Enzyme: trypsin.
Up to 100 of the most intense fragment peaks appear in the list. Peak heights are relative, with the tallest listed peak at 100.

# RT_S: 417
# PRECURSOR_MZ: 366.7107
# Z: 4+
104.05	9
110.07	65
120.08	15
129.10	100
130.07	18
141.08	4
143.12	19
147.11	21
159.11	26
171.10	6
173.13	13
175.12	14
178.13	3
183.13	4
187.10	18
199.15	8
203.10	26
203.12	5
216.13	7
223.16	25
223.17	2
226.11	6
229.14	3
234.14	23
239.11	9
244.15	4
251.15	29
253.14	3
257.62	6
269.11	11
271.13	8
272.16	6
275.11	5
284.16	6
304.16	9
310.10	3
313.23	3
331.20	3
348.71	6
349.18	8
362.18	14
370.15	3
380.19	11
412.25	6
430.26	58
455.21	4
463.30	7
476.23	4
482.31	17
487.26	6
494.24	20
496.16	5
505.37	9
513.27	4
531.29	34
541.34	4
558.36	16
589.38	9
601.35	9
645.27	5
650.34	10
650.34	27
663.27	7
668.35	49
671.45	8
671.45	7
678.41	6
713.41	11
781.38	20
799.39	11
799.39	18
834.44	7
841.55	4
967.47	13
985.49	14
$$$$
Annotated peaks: 147.11 [y_1 +K]; 234.14 [y_2 +S]; 558.36 [y_5 +KPV]; 671.45 [y_6 +I]; 841.55 [y_8 +GI]; 251.15 [b_2 +HL]; 380.19 [b_3 +E]; 494.24 [b_4 +N]; 129.10 [y_1-H2O]; 216.13 [y_2-H2O]; 412.25 [y_4-H2O]; 541.34 [y_5-NH3]; 362.18 [b_3-H2O]; 476.23 [b_4-H2O]; 663.27 [b_6-NH3]; 223.16 [a_2]; 284.16 [internal PVS]; 110.07 [imm H]
Top candidate: HLENEGIIKPVSK [0.99]
Modified residues: none; Chemical formula: C65H110N18O20; Calculated monoisotopic mass: 1462.8144 Da; Precursor error: -0.5 ppm; Share of listed intensity explained: 36%; Cleavages seen: 8 of 12; Stretches of unproven order: H1-L2, G6-I7, K9-V11